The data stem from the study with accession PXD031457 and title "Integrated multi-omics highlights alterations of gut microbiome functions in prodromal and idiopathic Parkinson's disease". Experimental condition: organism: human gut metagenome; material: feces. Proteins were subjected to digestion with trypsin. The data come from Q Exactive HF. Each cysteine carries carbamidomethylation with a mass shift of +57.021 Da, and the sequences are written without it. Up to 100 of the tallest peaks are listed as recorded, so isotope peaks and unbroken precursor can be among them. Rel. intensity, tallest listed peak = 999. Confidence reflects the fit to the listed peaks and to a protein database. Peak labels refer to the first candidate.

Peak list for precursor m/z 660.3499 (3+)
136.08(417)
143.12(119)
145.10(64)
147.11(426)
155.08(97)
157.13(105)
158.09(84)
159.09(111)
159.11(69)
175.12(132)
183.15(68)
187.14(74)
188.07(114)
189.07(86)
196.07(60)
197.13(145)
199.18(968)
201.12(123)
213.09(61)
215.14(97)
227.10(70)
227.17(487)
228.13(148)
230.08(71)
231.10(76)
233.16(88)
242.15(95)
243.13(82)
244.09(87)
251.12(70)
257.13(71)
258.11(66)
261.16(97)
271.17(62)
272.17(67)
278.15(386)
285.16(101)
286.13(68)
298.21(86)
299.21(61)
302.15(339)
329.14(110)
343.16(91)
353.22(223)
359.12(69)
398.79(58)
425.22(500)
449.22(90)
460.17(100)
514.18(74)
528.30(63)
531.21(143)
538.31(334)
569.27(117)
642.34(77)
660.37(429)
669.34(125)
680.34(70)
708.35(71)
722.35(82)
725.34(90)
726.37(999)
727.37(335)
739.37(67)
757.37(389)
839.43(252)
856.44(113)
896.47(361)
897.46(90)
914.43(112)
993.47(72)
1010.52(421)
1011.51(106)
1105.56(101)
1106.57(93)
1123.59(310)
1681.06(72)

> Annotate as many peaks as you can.
y1 (147.11) | GM internal (189.07) | a2 (199.18) | TE-H2O internal (213.09) | b2 (227.17) | LN internal (228.13) | ND internal (230.08) | TE internal (231.10) | LF-CO internal (233.16) | LF internal (261.16) | y2 (278.15) | LNG internal (285.16) | b3 (298.21) | LGM internal (302.15) | NDV internal (329.14) | END internal (359.12) | y3 (425.22) | GMLF internal (449.22) | TEND internal (460.17) | b5 (528.30) | y4 (538.31) | b6 (642.34) | y5 (669.34) | y6 (726.37) | y6 M+1 (727.37) | b7 (757.37) | y7 (839.43) | b8 (856.44) | y8 (896.47) | y8 M+1 (897.46) | y9-NH3 (993.47) | y9 (1010.52) | y10 (1123.59)

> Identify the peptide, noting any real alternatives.
ILATENDVLNGLGMLFMK
Conf.: confident, 99%
Could also be: none found

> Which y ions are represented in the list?
y1, y2, y3, y4, y5, y6, y7, y8, y9 and y10.

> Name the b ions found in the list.
b2, b3, b5, b6, b7 and b8.

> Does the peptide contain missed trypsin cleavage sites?
Zero.